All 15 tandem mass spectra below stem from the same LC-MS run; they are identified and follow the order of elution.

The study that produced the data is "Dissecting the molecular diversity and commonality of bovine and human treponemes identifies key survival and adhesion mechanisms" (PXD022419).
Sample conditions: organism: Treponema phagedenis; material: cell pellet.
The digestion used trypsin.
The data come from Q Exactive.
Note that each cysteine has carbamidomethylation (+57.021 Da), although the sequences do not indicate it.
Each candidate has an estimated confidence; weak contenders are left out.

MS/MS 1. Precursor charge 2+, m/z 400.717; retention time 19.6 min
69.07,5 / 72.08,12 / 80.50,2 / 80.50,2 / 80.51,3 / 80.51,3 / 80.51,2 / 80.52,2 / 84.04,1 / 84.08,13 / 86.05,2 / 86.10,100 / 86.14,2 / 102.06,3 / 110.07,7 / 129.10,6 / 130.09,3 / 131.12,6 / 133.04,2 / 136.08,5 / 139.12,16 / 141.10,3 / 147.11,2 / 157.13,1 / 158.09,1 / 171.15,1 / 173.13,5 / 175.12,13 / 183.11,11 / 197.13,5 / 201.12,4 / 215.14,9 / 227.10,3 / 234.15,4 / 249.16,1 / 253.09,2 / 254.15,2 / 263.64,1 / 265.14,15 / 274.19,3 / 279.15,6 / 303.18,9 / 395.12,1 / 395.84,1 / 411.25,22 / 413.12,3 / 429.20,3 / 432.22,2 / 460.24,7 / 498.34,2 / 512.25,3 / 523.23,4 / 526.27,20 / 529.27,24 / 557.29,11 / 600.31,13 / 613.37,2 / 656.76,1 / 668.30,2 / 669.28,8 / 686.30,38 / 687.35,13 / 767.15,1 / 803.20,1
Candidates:
#1 LSAPEQR (almost certain)
Matched intensity: 43%
Observed mass: 799.419 Da
Identified fragments: immonium E-H2O (84.04) | immonium L/I (86.10) | immonium E (102.06) | y1-NH3 (158.09) | a2 (173.13) | y1 (175.12) | b2-H2O (183.11) | b2 (201.12) | int(PE) (227.10) | b3-H2O (254.15) | y4++ (265.14) | y2 (303.18) | y3 (432.22) | y4-NH3 (512.25) | y4 (529.27) | y5 (600.31)

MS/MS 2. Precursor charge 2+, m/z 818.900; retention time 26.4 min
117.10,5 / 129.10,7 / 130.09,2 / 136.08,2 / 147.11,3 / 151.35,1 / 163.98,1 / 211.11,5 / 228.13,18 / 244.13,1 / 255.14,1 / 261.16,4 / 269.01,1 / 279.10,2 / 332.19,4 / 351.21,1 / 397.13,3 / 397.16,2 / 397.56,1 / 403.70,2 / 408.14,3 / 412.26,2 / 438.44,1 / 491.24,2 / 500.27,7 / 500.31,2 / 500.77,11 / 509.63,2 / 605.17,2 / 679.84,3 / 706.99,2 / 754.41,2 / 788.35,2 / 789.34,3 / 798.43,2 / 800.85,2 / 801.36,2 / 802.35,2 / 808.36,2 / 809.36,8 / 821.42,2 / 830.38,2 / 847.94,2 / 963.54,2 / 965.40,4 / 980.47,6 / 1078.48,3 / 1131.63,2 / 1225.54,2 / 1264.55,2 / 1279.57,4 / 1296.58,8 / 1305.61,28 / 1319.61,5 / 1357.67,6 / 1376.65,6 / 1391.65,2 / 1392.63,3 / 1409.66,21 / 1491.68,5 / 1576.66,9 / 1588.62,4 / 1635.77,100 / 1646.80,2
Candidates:
#1 VQIATYRDENDANK (highly likely)
Matched intensity: 34%
Observed mass: 1635.785 Da
Identified fragments: y1-H2O (129.10) | y1-NH3 (130.09) | immonium Y (136.08) | y1 (147.11) | b2-NH3 (211.11) | b2 (228.13) | y2-NH3 (244.13) | y2 (261.16) | y3 (332.19) | b4 (412.26) | y10 (1225.54) | y11-NH3 (1279.57) | y11 (1296.58) | b11 (1305.61) | b12 (1376.65) | y12-H2O (1391.65) | y12-NH3 (1392.63) | y12 (1409.66)

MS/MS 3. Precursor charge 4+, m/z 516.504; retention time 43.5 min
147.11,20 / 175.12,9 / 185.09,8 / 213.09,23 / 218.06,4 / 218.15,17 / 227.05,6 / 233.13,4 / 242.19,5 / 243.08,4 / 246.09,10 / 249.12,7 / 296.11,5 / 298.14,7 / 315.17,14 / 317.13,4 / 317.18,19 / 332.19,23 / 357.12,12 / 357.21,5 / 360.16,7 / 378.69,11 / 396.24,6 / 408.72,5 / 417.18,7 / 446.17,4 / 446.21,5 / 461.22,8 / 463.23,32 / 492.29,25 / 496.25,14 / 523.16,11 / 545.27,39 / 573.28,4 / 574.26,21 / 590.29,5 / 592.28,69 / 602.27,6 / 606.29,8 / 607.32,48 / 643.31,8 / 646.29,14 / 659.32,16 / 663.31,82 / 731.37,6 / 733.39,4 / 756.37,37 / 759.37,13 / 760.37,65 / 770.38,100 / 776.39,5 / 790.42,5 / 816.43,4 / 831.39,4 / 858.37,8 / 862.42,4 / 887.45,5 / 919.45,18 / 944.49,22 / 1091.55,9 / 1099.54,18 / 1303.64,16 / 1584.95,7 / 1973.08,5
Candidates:
#1 IKDSEWKPDFGPAEMNAK (almost certain)
Matched intensity: 49%
Observed mass: 2061.987 Da
Identified fragments: y1 (147.11) | int(PD-CO) (185.09) | int(PD) (213.09) | y2 (218.15) | b2 (242.19) | int(MN) (246.09) | int(PAE) (298.14) | y3-NH3 (315.17) | int(MNA) (317.13) | y3 (332.19) | b3 (357.21) | int(PDF) (360.16) | int(PDFG) (417.18) | int(AEMN) (446.17) | y4-NH3 (446.21) | y4 (463.23) | b5 (573.28) | y5-H2O (574.26) | y5 (592.28) | b11-H2O++ (643.31) | y6-NH3 (646.29) | y6 (663.31) | b6 (759.37) | y7 (760.37) | b9 (1099.54) | b11 (1303.64)

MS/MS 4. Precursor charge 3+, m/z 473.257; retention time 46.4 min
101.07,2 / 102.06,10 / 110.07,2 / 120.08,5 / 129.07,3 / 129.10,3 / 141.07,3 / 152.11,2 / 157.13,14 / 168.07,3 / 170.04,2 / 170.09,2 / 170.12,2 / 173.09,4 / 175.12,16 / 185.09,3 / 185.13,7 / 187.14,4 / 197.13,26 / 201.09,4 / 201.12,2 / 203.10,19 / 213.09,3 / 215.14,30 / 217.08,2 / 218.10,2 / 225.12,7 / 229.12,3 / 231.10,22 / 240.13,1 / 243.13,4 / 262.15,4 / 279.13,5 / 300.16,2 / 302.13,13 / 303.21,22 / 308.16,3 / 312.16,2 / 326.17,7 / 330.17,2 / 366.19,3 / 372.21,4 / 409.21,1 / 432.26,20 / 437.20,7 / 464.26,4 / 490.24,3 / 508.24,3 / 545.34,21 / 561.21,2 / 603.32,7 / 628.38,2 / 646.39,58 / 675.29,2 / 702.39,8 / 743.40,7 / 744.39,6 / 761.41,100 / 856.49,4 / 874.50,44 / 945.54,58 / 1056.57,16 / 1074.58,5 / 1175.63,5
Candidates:
#1 ELTEALDTLEKR (almost certain)
Matched intensity: 83%
Observed mass: 1416.749 Da
Identified fragments: a1 (102.06) | int(AL-CO) (157.13) | int(EA-CO) (173.09) | y1 (175.12) | int(AL) (185.13) | int(EA) (201.09) | int(LD-CO) (201.12) | int(TE-CO) (203.10) | int(TE-H2O) (213.09) | a2 (215.14) | int(DT) (217.08) | b2-H2O (225.12) | int(LD) (229.12) | int(TE) (231.10) | b2 (243.13) | int(ALD) (300.16) | int(TEA) (302.13) | y2 (303.21) | int(LDT-H2O) (312.16) | b3-H2O (326.17) | int(LDT) (330.17) | y6-H2O++ (372.21) | y3 (432.26) | y8-H2O++ (464.26) | y4 (545.34) | y5-H2O (628.38) | y5 (646.39) | y6-H2O (743.40) | y6-NH3 (744.39) | y6 (761.41) | y7-H2O (856.49) | y7 (874.50) | y8 (945.54) | y9-H2O (1056.57) | y9 (1074.58) | y10 (1175.63)

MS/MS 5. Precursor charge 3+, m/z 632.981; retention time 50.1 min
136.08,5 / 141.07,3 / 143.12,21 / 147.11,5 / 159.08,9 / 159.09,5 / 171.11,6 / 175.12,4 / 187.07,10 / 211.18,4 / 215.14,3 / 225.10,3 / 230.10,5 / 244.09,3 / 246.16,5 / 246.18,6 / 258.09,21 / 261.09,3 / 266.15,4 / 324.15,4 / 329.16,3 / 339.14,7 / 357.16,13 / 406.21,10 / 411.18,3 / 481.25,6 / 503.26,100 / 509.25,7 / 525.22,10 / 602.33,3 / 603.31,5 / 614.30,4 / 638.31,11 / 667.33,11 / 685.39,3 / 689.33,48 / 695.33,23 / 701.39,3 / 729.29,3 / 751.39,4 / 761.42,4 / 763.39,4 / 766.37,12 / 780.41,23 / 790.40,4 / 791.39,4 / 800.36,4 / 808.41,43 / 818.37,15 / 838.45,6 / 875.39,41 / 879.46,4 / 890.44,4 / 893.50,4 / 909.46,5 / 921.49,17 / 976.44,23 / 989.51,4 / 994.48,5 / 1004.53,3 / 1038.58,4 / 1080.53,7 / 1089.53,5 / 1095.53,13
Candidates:
#1 GINSHWLLTGEGEPCVK (almost certain)
Matched intensity: 80%
Observed mass: 1895.921 Da
Identified fragments: int(TG-H2O) (141.07) | a2 (143.12) | y1 (147.11) | int(TG) (159.08) | immonium W (159.09) | b2 (171.11) | int(GE) (187.07) | int(LT) (215.14) | int(SH) (225.10) | int(PC-CO) (230.10) | int(GEG) (244.09) | y2 (246.18) | int(PC) (258.09) | int(HW) (324.15) | int(NSH) (339.14) | int(PCV) (357.16) | y3 (406.21) | int(SHW) (411.18) | a5 (481.25) | y4 (503.26) | b5 (509.25) | int(NSHW) (525.22) | y5-H2O (614.30) | a6 (667.33) | y6 (689.33) | b6 (695.33) | a7 (780.41) | b7-H2O (790.40) | b7-NH3 (791.39) | y7-H2O (800.36) | b7 (808.41) | y7 (818.37) | y8 (875.39) | a8 (893.50) | b8 (921.49) | y9 (976.44) | b9-H2O (1004.53) | y10 (1089.53)

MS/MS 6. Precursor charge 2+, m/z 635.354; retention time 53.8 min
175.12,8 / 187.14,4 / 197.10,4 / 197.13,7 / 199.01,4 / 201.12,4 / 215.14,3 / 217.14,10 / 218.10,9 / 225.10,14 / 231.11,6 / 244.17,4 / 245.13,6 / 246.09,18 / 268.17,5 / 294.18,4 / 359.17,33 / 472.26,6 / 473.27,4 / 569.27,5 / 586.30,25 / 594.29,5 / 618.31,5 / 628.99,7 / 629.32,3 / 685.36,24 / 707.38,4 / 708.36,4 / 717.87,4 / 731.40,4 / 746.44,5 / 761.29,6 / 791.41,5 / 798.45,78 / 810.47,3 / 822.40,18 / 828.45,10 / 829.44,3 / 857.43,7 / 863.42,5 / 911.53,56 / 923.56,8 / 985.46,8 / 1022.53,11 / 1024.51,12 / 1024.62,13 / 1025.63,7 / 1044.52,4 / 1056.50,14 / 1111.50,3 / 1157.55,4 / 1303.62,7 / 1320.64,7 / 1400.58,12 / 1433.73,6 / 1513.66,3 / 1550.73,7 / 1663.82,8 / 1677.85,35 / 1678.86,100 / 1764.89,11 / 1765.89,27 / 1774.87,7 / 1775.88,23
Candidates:
#1 NMLIIVPNAER (almost certain)
Matched intensity: 35%
Observed mass: 1268.693 Da
Identified fragments: y1 (175.12) | a2 (218.10) | b2 (246.09) | b3 (359.17) | b4 (472.26) | y5-NH3 (569.27) | y5 (586.30) | y6 (685.36) | y7 (798.45) | y8 (911.53) | y9 (1024.62)
Likely co-fragmented peptide: LTAYDIASMTGK (2+), giving b2 (215.14) | y6 (594.29) | y7 (707.38) | y8 (822.40) | y9 (985.46) | y10 (1056.50) | y11 (1157.55)

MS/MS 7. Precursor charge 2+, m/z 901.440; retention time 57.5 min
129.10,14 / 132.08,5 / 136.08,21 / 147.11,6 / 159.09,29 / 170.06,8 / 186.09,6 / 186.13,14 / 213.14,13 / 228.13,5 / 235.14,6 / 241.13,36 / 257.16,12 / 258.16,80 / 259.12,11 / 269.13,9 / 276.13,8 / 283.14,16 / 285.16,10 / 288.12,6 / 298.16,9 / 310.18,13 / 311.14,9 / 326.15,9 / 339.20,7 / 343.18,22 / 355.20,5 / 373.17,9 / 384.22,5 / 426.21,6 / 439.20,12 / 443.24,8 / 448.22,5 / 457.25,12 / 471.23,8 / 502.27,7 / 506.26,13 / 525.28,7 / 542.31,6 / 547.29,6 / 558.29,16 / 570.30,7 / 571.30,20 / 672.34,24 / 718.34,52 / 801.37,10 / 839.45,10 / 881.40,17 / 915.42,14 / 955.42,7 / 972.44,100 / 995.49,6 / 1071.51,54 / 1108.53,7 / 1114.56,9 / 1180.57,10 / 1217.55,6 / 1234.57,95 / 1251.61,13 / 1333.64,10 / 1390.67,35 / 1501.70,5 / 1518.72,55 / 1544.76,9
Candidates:
#1 YFQIAANLYPDSSGQK (highly likely)
Matched intensity: 16%
Observed mass: 1800.865 Da
Identified fragments: y1-H2O (129.10) | immonium Y (136.08) | y1 (147.11) | y2-H2O (257.16) | a2 (283.14) | b2 (311.14) | b3 (439.20) | y5 (506.26) | y7 (718.34) | y8 (881.40) | y10 (1108.53)

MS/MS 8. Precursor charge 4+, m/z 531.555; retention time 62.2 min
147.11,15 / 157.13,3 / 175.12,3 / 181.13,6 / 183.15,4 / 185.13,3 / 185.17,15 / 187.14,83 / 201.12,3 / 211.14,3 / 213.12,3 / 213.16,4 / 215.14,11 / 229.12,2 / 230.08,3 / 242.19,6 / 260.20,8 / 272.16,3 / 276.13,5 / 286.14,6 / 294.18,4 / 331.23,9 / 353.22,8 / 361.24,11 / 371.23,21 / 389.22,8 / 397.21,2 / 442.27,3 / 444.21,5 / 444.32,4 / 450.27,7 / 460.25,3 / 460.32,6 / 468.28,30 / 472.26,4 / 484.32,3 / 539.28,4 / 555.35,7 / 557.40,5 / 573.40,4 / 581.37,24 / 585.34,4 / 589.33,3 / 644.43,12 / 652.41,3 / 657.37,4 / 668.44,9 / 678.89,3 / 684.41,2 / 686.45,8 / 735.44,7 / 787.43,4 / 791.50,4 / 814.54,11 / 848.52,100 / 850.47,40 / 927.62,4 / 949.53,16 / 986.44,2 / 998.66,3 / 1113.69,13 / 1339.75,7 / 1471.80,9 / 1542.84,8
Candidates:
#1 KLEPLADNEDALKELIAIK (almost certain)
Matched intensity: 35%
Observed mass: 2122.191 Da
Identified fragments: y1 (147.11) | b2 (242.19) | y2 (260.20) | y3 (331.23) | b3-H2O (353.22) | b3 (371.23) | int(PLAD) (397.21) | int(ALKE) (442.27) | y4 (444.32) | b4-H2O (450.27) | b4 (468.28) | int(LKEL) (484.32) | y5 (557.40) | b5 (581.37) | b6 (652.41) | y6-H2O (668.44) | y12++ (678.89) | y6 (686.45) | y7 (814.54) | y8 (927.62) | y9 (998.66) | y10 (1113.69) | y12-NH3 (1339.75) | y13 (1471.80) | y14 (1542.84)
Likely co-fragmented peptide: TIGFALVTLK (2+), giving b2 (215.14) | b3 (272.16) | y3 (361.24) | y4 (460.32) | y5 (573.40) | y6 (644.43) | y7 (791.50) | y8 (848.52)

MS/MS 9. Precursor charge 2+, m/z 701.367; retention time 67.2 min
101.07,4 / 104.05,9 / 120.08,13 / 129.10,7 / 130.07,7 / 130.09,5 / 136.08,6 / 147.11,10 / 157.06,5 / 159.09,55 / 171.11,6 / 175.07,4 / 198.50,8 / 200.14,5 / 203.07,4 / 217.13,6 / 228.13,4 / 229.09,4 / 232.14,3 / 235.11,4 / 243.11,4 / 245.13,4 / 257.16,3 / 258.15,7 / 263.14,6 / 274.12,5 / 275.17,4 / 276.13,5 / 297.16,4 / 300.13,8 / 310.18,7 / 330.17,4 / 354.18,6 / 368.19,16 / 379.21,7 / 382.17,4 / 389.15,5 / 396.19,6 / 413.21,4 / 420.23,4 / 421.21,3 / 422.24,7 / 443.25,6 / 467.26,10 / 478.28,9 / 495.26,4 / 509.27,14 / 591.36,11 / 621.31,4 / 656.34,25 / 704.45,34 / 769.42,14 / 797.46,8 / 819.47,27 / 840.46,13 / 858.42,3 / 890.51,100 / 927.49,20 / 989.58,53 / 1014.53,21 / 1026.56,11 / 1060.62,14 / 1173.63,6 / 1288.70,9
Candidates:
#1 MPFTQFLVQYK (highly likely)
Matched intensity: 13%
Observed mass: 1400.719 Da
Identified fragments: immonium Q (101.07) | immonium M (104.05) | immonium F (120.08) | y1-H2O (129.10) | y1-NH3 (130.09) | immonium Y (136.08) | y1 (147.11) | y2 (310.18) | y3-H2O (420.23) | y3-NH3 (421.21) | y6 (797.46) | y8 (1026.56) | y9 (1173.63)
Likely co-fragmented peptide: LGGNAVADIIVFGR (2+), giving b2 (171.11) | b3 (228.13) | y2 (232.14) | y3 (379.21) | b5 (413.21) | y4 (478.28) | y5 (591.36) | y6 (704.45) | y7 (819.47) | y8 (890.51) | y9 (989.58) | y10 (1060.62) | y13 (1288.70)

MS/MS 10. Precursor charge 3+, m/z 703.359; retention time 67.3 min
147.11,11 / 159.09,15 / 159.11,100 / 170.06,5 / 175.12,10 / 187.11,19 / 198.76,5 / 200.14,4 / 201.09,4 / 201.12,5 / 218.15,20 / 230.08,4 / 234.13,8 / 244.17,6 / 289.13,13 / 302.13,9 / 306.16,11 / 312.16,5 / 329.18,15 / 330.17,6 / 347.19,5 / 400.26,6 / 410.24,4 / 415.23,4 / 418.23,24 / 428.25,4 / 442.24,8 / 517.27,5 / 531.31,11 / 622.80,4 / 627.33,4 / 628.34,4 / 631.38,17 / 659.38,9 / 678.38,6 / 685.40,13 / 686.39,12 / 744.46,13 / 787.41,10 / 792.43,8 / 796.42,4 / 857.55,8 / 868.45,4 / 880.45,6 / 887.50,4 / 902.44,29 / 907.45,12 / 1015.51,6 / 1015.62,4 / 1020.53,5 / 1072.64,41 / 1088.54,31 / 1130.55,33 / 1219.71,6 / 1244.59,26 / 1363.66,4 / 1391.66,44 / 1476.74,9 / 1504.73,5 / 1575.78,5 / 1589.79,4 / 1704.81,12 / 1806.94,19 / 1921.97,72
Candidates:
#1 SVDAVRPFTDIDNFIAEAK (almost certain)
Matched intensity: 50%
Observed mass: 2107.055 Da
Identified fragments: y1 (147.11) | a2 (159.11) | b2 (187.11) | y2-H2O (200.14) | int(AE) (201.09) | y2-NH3 (201.12) | y2 (218.15) | int(DN) (230.08) | b3 (302.13) | b6-NH3++ (306.16) | y3-H2O (329.18) | y3-NH3 (330.17) | y3 (347.19) | y4 (418.23) | int(DAVR) (442.24) | y5 (531.31) | b6 (628.34) | y6 (678.38) | y7 (792.43) | y15++ (868.45) | y8 (907.45) | y9 (1020.53) | b10 (1088.54) | y16 (1806.94) | y17 (1921.97)
Likely co-fragmented peptide: WFGGTLLGTGGLVK (2+), giving y7 (631.38) | y8 (744.46) | y9 (857.55) | y11 (1015.62) | y12 (1072.64) | y13 (1219.71)

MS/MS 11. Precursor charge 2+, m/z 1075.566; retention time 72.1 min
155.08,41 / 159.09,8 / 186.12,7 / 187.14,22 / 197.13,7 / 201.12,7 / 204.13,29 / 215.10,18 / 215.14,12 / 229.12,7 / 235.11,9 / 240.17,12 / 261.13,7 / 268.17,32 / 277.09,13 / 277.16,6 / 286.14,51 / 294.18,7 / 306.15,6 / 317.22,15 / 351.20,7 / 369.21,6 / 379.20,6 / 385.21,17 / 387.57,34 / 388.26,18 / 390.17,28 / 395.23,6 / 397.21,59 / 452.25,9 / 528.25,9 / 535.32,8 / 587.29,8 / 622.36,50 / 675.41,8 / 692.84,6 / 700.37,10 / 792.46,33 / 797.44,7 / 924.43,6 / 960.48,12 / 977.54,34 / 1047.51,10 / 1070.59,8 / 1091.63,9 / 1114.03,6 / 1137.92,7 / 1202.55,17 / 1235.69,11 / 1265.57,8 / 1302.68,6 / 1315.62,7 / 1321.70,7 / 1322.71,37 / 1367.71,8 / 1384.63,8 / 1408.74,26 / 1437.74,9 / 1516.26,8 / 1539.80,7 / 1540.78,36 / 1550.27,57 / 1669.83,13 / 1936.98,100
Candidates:
#1 TIPGIEMSSGSLGQGISFALGK (almost certain)
Matched intensity: 36%
Observed mass: 2149.117 Da
Identified fragments: y2-H2O (186.12) | a2 (187.14) | b2-H2O (197.13) | y2 (204.13) | b2 (215.14) | int(IPG) (268.17) | b3-H2O (294.18) | int(SFA) (306.15) | y3 (317.22) | b4-H2O (351.20) | b4 (369.21) | y4 (388.26) | int(PGIE) (397.21) | int(PGIEM) (528.25) | y5 (535.32) | y6 (622.36) | y8 (792.46) | y10 (977.54) | y14 (1321.70) | y15 (1408.74) | y16 (1539.80)

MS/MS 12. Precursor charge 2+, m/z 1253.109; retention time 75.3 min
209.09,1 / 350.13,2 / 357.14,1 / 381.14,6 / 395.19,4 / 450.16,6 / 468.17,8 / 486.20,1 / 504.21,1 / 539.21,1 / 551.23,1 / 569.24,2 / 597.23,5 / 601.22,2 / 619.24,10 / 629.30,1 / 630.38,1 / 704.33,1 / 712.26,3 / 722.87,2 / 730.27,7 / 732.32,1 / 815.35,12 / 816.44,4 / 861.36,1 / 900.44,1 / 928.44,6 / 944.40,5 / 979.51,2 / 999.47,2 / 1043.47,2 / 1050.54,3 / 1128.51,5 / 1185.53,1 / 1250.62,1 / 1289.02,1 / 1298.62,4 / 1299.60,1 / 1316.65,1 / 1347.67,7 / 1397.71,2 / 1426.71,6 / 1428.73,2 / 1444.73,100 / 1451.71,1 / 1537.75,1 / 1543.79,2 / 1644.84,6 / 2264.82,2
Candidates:
#1 EPGDSFDITVPPAEAYGEIAEGLK (highly likely)
Matched intensity: 73%
Observed mass: 2504.203 Da
Identified fragments: b2-H2O (209.09) | int(DSF) (350.13) | int(PGDS) (357.14) | b4-H2O (381.14) | int(PPAE) (395.19) | b5-H2O (468.17) | int(PGDSF) (504.21) | int(PGDSFD) (619.24) | int(PPAEAY) (629.30) | y6 (630.38) | y14++ (722.87) | b7-H2O (730.27) | y8 (816.44) | b8 (861.36) | b9-H2O (944.40) | y9 (979.51) | b10-H2O (1043.47) | y10 (1050.54) | y12 (1250.62) | y13 (1347.67) | y14-H2O (1426.71) | y14 (1444.73) | y15 (1543.79) | y16 (1644.84)

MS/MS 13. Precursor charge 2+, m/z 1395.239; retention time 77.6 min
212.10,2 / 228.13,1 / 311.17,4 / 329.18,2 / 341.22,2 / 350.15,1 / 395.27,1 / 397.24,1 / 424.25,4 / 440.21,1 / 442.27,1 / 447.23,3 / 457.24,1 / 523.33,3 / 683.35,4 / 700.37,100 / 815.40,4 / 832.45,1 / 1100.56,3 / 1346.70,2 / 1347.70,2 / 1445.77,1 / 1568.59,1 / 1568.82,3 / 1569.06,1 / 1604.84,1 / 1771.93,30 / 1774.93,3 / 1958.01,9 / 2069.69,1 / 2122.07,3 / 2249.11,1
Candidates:
#1 LVQTVQYWPAGTVFVSVVDPGVGTNR (highly likely)
Matched intensity: 90%
Observed mass: 2788.463 Da
Identified fragments: int(VQ) (228.13) | int(PGVG) (311.17) | int(VQT) (329.18) | b3 (341.22) | int(YW) (350.15) | b4-H2O (424.25) | b4 (442.27) | y4 (447.23) | int(QTVQ) (457.24) | b5-H2O (523.33) | y7-NH3 (683.35) | y7 (700.37) | y8 (815.40) | b7 (832.45) | y11 (1100.56) | y13 (1346.70) | y13 M+1 (1347.70) | y14 (1445.77) | y18 (1771.93) | y19 (1958.01) | y21 (2249.11)

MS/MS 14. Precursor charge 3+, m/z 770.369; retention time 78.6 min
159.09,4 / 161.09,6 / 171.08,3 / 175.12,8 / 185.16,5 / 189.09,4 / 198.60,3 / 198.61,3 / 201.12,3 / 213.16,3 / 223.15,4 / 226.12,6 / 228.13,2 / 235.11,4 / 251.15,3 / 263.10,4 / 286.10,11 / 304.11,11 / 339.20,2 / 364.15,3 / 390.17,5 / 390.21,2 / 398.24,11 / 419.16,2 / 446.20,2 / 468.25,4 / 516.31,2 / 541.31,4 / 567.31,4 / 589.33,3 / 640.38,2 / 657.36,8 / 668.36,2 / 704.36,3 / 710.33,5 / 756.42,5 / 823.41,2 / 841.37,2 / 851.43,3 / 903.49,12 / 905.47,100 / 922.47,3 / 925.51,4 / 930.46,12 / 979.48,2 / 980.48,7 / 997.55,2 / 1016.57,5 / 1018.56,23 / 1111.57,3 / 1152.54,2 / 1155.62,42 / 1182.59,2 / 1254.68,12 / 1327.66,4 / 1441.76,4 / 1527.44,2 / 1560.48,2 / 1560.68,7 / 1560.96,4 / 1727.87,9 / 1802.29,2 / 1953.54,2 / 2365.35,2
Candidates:
#1 TSDFMTADWVHIPYEILDR (almost certain)
Matched intensity: 58%
Observed mass: 2308.085 Da
Identified fragments: immonium W (159.09) | a2 (161.09) | b2-H2O (171.08) | y1 (175.12) | b2 (189.09) | int(HI-CO) (223.15) | int(DF-CO) (235.11) | int(HI) (251.15) | int(DF) (263.10) | b3-H2O (286.10) | b3 (304.11) | int(MTAD) (419.16) | y4 (516.31) | y7 (905.47) | y8 (1018.56) | y9 (1155.62) | y10 (1254.68) | y14 (1727.87)

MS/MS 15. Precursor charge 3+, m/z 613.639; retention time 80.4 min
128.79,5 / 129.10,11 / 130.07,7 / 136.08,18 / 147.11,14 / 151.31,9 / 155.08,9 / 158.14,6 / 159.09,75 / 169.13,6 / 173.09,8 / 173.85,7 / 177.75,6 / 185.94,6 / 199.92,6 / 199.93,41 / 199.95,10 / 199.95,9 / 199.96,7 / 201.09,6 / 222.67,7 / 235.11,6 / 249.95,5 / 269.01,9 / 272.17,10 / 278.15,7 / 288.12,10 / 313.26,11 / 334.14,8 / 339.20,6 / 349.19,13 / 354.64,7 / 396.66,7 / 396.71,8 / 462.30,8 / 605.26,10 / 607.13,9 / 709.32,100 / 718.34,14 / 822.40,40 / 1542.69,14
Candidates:
#1 EAAIDFALWLGSSEAMK (highly likely)
Matched intensity: 53%
Observed mass: 1837.895 Da
Identified fragments: y1-H2O (129.10) | y1 (147.11) | immonium W (159.09) | a2 (173.09) | b2 (201.09) | y2 (278.15) | int(SEA) (288.12) | int(DFA) (334.14) | y3 (349.19) | y7 (709.32) | b7 (718.34) | y8 (822.40)